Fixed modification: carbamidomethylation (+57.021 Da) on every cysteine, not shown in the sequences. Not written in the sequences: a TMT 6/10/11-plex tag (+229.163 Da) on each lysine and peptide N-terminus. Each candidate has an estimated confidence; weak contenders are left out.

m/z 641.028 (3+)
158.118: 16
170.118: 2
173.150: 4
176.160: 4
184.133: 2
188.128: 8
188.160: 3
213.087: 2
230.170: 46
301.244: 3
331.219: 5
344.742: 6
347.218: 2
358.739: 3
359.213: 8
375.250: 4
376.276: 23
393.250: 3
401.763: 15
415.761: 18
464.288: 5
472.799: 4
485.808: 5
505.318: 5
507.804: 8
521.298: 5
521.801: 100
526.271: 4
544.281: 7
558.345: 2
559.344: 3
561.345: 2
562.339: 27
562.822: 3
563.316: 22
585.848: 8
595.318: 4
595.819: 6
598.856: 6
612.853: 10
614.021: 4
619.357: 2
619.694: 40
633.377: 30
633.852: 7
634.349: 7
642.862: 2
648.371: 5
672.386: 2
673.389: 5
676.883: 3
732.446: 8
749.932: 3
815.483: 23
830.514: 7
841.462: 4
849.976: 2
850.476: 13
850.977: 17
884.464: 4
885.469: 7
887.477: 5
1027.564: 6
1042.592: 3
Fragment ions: cleaved tag (230.170), a1 (331.219), b2(2+) (358.739), b1 (359.213), y1 (376.276), b3(2+) (415.761), b4(2+) (464.288), y2 (505.318), b5(2+) (521.801), y3 (562.339), b6(2+) (595.318), b6(2+) isotope (595.819), precursor-64(3+) (619.694), y4 (633.377), y5 (732.446), y6-64 (815.483), b3 (830.514), y8-64 (1027.564), b5 (1042.592)
Ranking:
1. EKNPDM(ox)VAGEK | very strong, 99%
Mods: oxidation on M6 | Matched intensity: 59% | Bond coverage: 10 of 10 | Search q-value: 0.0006 | From protein: Eukaryotic translation initiation factor 2 subunit 2 (Eif2s2, Q99L45) | Protein positions: 187-197

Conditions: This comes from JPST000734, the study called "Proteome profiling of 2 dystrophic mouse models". Sample species: Mus musculus. Conditions of this sample: strain: C57BL/6 background; material: tibialis anterior muscle; health: mixed: healthy and Duchenne muscular dystrophy models; time: 16 weeks of age; multiplexed genotypes: wild type, mdx, mdx52 (3 mice each); fraction: IEF fraction 60. Protease for the digest: trypsin. Instrument: Q Exactive; fragmentation: HCD.